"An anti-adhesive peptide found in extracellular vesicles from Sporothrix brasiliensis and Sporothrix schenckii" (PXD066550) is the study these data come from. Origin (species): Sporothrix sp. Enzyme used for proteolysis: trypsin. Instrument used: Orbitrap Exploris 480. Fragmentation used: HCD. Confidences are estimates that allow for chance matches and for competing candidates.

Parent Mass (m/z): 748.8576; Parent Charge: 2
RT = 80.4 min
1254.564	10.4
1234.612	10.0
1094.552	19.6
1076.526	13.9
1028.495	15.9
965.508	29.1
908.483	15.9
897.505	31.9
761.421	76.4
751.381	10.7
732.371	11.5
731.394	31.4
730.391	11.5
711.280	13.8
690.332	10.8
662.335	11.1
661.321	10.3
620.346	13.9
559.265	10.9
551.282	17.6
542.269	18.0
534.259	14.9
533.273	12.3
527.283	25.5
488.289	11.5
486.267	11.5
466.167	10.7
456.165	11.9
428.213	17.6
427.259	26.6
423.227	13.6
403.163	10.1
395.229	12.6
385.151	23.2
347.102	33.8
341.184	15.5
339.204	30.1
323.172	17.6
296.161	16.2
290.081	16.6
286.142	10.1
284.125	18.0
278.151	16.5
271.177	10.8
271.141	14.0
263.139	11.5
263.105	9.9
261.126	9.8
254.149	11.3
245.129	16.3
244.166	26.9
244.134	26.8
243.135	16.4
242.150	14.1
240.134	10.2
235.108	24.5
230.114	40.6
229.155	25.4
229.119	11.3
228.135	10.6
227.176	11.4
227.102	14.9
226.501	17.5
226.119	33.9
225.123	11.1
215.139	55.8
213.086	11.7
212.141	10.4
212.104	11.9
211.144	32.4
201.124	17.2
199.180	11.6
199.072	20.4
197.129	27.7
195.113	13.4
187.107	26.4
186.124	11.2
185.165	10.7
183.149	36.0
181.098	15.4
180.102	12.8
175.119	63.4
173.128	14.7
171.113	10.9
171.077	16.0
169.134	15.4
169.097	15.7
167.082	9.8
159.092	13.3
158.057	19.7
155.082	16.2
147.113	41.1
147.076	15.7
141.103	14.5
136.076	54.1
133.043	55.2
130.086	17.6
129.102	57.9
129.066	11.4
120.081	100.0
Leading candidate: ELC[+57.0215]EGFPIQFEK - 0.99
Molecular formula: C68H101N15O21S; Monoisotopic mass: 1495.7017 Da; Precursor mass error: -0.7 ppm; Bonds covered: 8 of 11; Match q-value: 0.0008
Peak annotations: y1+ = 147.113, y3+ = 423.227, y4+ = 551.282, y6+ = 761.421, y7+ = 908.483, y8+ = 965.508, y9+ = 1094.552, y10+ = 1254.564, b2+ = 243.135, b3+ = 403.163, y1-H2O+ = 129.102, y1-NH3+ = 130.086, y4-H2O+ = 533.273, y4-NH3+ = 534.259, y9-H2O+ = 1076.526, b2-H2O+ = 225.123, b3-H2O+ = 385.151, a2+ = 215.139, internal PIQ = 339.204, internal C[+57.0215]EG = 347.102, immonium F = 120.081, immonium C(cam) = 133.043